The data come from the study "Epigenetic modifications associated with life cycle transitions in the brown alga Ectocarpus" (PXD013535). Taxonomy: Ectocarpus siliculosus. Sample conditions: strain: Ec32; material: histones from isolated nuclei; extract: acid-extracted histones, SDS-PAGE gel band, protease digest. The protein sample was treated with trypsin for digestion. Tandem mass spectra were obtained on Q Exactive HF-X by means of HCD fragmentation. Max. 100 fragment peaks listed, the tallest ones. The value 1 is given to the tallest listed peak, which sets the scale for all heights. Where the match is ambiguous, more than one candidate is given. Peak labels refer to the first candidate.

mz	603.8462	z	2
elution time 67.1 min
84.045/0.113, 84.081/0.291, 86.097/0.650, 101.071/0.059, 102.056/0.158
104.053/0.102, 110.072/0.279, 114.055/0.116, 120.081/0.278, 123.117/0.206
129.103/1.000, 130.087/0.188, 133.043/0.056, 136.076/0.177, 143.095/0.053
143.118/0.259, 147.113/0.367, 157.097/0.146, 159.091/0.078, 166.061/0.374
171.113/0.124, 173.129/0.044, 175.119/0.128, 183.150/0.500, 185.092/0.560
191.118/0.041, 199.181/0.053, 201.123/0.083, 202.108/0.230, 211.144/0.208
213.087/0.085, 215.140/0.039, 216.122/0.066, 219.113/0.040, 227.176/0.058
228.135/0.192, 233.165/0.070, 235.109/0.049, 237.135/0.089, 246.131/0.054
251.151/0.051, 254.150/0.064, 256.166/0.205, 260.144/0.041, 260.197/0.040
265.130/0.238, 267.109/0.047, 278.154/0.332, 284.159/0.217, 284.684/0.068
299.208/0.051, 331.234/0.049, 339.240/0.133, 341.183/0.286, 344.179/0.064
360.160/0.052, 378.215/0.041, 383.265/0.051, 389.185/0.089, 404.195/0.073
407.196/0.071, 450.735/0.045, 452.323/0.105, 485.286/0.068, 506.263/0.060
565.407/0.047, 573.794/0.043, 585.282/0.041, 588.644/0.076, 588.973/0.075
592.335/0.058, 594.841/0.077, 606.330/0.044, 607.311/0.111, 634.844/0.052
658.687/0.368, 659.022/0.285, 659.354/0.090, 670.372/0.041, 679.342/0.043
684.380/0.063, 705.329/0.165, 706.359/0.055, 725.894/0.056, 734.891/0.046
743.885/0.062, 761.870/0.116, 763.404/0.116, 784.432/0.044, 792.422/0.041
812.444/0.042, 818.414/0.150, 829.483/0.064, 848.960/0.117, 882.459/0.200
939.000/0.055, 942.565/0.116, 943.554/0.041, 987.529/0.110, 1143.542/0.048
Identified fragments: 147.113 y1 +K; 260.197 y2 +L; 331.234 y3 +A; 829.483 y7; 942.565 y8 +L; 166.061 b1 +(fo)-H; 265.130 b2 +V; 378.215 b3 +L; 129.103 y1-H2O; 130.087 y1-NH3; 237.135 a2; 594.841 precursor-H2O++; 84.045 immonium E-H2O; 84.081 immonium K-NH3; 86.097 immonium L/I; 101.071 immonium Q; 102.056 immonium E; 110.072 immonium H
Best candidate: (fo)-HVLQQLEALK, 75%; or something else, 25%
Observed mass: 1205.678 Da